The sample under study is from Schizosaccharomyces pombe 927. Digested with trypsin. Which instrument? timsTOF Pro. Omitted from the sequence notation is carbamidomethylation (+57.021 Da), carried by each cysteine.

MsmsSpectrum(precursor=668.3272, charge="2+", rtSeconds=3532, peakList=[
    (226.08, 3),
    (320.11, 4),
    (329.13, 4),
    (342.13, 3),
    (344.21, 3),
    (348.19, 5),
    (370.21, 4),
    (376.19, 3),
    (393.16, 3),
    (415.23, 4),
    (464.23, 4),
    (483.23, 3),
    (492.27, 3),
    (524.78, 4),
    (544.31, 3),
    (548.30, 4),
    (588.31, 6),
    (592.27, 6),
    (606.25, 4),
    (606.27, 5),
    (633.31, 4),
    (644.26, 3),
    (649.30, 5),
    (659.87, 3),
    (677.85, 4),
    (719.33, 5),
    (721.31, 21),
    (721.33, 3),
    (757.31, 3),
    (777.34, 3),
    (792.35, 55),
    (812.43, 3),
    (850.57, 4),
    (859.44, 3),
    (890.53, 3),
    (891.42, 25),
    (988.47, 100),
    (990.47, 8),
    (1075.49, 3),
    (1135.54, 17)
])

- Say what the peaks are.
  y3 +NSR: 376.19
y5 +ES: 592.27
y6 +E: 721.31
y7 +A: 792.35
y8 +V: 891.42
y9 +P: 988.47
y10 +F: 1135.54
b3 +SIF: 348.19
b5 +PV: 544.31
FPVA internal: 415.23

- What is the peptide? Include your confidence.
  SIFPVAEESNSR
ID confidence: very high, 99%

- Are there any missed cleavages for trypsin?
  No site was missed.

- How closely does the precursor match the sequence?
  Calc. m/z 668.3306, error -5.1 ppm.

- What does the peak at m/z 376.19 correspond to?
  You are looking at y3 at m/z 376.19, which corresponds to the last 3 residues (NSR), charge 1+.